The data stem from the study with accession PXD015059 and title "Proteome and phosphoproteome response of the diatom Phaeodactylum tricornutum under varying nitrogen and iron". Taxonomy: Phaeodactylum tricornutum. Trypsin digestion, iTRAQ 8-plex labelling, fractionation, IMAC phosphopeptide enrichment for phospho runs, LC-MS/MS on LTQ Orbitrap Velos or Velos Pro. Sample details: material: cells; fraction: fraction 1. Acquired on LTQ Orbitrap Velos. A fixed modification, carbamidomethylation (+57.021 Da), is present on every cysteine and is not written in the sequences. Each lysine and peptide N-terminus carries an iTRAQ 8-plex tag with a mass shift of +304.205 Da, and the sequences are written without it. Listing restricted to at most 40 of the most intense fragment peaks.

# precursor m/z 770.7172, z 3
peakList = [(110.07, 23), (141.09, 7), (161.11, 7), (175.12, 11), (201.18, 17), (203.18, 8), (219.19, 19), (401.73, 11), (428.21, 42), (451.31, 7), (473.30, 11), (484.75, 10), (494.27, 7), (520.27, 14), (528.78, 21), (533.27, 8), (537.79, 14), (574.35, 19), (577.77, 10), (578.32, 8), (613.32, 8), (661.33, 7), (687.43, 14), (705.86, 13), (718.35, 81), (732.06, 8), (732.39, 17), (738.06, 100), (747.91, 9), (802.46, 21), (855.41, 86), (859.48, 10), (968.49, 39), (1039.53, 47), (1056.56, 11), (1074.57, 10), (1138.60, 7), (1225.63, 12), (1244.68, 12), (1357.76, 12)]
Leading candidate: S[Phospho]VTIDGQSVALHGQEQTR (confidence 0.85); SVT[Phospho]IDGQSVALHGQEQTR (confidence 0.15)
Elemental formula: C86[13C]7H157N29[15N]O36P; Calculated monoisotopic mass: 2309.1320 Da; Error: -0.9 ppm; Intensity explained: 78%; Bonds covered: 10 of 17; Precursor neutral mass: 2309.130 Da; Order taken from the database: S1-D5, G6-Q7, E15-T17
Peak assignments, taking the likeliest candidate:
  110.07 immonium H
  175.12 y1
  428.21 y7 2+
  473.30 b2-H3PO4
  484.75 y8 2+
  520.27 y9 2+
  533.27 y4
  574.35 b3-H3PO4
  613.32 y11 2+
  661.33 y5
  687.43 b4-H3PO4
  705.86 y13 2+
  718.35 y6
  738.06 parent-H3PO4 3+
  747.91 b12-H3PO4 2+
  802.46 b5-H3PO4
  855.41 y7
  859.48 b6-H3PO4
  968.49 y8
  1039.53 y9
  1074.57 b8-H3PO4
  1138.60 y10
  1225.63 y11
  1244.68 b10-H3PO4
  1357.76 b11-H3PO4